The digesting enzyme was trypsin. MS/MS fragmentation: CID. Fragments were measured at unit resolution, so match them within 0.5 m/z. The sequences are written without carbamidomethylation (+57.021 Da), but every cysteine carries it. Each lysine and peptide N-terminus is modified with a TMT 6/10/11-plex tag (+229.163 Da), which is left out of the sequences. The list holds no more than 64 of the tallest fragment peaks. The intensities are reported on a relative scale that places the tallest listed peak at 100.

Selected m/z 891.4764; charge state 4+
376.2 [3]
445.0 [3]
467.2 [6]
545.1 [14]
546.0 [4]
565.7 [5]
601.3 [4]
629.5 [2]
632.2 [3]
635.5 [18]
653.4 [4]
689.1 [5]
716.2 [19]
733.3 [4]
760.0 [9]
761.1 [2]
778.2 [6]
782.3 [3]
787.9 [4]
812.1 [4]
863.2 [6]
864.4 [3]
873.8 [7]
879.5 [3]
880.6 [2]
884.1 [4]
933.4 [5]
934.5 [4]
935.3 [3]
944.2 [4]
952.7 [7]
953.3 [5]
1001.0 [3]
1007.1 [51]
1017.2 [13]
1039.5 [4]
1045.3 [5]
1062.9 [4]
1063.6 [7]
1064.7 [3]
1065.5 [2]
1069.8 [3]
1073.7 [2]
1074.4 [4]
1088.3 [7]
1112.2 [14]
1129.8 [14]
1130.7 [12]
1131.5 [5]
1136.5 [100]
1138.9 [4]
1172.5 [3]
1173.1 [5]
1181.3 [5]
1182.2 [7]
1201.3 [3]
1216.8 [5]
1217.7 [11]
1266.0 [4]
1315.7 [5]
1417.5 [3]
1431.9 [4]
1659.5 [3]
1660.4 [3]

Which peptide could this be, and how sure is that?
AEDSGAEQLASEIEPSREESWVSIKK
Est. probability: 0.99
Lower-ranked matches: -

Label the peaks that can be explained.
376.2 y1, 467.2 y4(2+), 545.1 b3, 546.0 b3 M+1, 632.2 b4, 689.1 b5, 716.2 y14(3+), 733.3 y2, 760.0 b6, 761.1 b6 M+1, 933.4 y4, 934.5 y4 M+1, 1007.1 y23(3+), 1017.2 b8, 1112.2 b9-18, 1129.8 b19(2+) or y15-17(2+), 1201.3 b10, 1266.0 b21(2+), 1315.7 b22(2+), 1417.5 b12, 1659.5 b14, 1660.4 b14 M+1

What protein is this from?
A-kinase anchor protein 12 (Akap12, Q9WTQ5), residues 764 to 789.

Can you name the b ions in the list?
b3, b4, b5, b6, b8, b10, b12, b14, b21 and b22.